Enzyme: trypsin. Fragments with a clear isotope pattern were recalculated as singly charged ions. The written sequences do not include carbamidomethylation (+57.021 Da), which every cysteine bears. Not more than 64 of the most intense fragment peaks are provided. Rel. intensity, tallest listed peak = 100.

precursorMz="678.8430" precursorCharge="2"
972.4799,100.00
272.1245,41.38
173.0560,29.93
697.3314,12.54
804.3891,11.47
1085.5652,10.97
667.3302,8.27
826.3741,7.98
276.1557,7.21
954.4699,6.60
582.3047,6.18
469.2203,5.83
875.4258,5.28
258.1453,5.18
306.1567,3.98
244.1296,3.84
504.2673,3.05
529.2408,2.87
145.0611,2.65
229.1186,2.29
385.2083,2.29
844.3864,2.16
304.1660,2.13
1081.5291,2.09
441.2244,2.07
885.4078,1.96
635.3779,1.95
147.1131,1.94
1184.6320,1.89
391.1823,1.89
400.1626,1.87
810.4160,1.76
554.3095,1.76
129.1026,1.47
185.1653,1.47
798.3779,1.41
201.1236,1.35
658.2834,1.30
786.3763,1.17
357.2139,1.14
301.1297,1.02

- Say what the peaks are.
  147.1131  y(1)+
276.1557  y(2)+
391.1823  y(3)+
504.2673  y(4)+
667.3302  y(5)+
804.3891  y(6)+
875.4258  y(7)+
972.4799  y(8)+
1085.5652  y(9)+
1184.6320  y(10)+
173.0560  b(1)+
272.1245  b(2)+
385.2083  b(3)+
1081.5291  b(9)+
129.1026  y(1)-H2O+
258.1453  y(2)-H2O+
786.3763  y(6)-H2O+
954.4699  y(8)-H2O+
145.0611  a(1)+
244.1296  a(2)+
357.2139  a(3)+
201.1236  int LD-CO
229.1186  int LD
301.1297  int HY
306.1567  int PAH
469.2203  int PAHY
529.2408  int HYLD
582.3047  int PAHYL
697.3314  int PAHYLD

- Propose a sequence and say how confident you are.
  (carb)-EVIPAHYLDEK
Confidence: 90%

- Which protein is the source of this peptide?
  S-adenosylmethionine synthase (LOC113500928, A0A7E5WAK9, Trichoplusia ni), residues 237 to 247.

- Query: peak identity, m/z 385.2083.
  Identity of m/z 385.2083: b(3)+ - the first 3 residues (EVI), charge 1+.

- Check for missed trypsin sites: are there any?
  None.

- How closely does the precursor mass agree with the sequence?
  A theoretical m/z of 678.8433 puts the error at -0.5 ppm.